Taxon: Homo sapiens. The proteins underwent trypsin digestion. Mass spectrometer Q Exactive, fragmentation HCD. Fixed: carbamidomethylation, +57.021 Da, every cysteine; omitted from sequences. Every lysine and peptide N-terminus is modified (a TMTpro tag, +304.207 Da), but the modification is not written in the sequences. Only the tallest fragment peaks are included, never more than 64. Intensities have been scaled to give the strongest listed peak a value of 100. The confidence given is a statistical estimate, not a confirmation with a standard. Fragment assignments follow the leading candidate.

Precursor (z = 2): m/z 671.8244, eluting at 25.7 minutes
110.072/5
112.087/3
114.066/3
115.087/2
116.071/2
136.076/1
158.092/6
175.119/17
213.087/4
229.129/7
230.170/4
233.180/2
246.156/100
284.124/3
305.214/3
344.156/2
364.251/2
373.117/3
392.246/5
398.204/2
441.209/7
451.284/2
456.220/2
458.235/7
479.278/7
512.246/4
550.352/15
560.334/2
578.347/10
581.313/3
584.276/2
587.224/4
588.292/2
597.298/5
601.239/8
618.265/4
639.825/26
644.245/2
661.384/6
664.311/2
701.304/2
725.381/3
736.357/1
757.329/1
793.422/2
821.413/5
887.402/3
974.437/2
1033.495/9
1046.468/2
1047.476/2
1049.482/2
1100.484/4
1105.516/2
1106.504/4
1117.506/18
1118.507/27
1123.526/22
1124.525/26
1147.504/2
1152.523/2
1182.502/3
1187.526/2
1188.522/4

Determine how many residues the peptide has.
The peptide has 9 residues.

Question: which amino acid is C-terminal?
The residue is arginine (R).

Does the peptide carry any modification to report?
Yes. To report: oxidation on M4.

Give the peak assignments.
y1 +R (175.12); y2 +A (246.16); y4 +PD (458.24); y5 +C (618.27); b1 +S (392.25); b2 +S (479.28); b3 +V (578.35); b4 +M(+15.99) (725.38); y1-NH3 (158.09); y2-NH3 (229.13); y3-NH3 (344.16); y4-NH3 (441.21); y5-NH3 (601.24); y6-CH4SO (701.30); y8-CH4SO (887.40); b3-H2O (560.33); b4-CH4SO (661.38); b5-CH4SO (821.41); b7-CH4SO (1033.50); a1 (364.25); a2 (451.28); a3 (550.35); precursor-CH4SO^2 (639.83); PD internal (213.09); PDA internal (284.12); CPD internal (373.12); immonium R-NH3 (112.09); cleaved tag (305.21)

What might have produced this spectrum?
SSVM(+15.99)CPDAR, probability 0.99

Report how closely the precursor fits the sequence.
Theory gives m/z 671.8244; the error is then +0.1 ppm.